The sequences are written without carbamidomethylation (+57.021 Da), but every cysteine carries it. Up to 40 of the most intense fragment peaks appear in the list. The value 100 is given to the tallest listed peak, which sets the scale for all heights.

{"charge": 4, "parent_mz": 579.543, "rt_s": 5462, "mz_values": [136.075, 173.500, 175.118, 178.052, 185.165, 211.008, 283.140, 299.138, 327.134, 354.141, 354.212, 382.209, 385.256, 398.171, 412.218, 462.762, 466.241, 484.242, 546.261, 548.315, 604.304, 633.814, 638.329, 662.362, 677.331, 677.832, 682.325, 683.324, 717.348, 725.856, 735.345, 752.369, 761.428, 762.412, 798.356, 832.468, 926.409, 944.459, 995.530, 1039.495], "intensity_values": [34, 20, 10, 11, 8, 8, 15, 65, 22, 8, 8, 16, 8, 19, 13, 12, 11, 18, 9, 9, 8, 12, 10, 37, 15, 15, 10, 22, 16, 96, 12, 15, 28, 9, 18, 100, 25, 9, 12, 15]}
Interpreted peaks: y1 +R (175.118); y4 +ENQ (546.261); y5 +H (683.324); y6 +D (798.356); y7 +Q (926.409); y8 +L (1039.495); y10(2+) +NL (633.814); y11(2+) +S (677.331); y12(2+) +P (725.856); y12(3+) (484.242); b4 (283.140); b5 +V (382.209); b7 +QQ (638.329); b8 +N (752.369); y12-NH3(2+) (717.348); b8-NH3 (735.345); a5 (354.212); int(PSN) (299.138); int(NIPS) (412.218); y11(2+) M+1 (677.832)
Putative peptide: GGPAVQQNIPSNLLQDHENQR
P(correct): 0.99
Mods: none
Chemical formula: C96H155N33O34
Matched intensity: 52%
Bond coverage: 13 of 20
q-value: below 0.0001
Protein match: Actin nucleation-promoting factor WAS (Was, P70315)
Looks chimeric with: YYAVNYPLR (2+), giving b2 (327.134); y3 (385.256); b3 (398.171); y5 (662.362); y6 (761.428); y7 (832.468); y8 (995.530)

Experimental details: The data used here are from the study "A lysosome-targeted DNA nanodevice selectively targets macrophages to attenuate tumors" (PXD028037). organism=Mus musculus. Proteins were cut into peptides with trypsin. Measured on Orbitrap Fusion Lumos (HCD).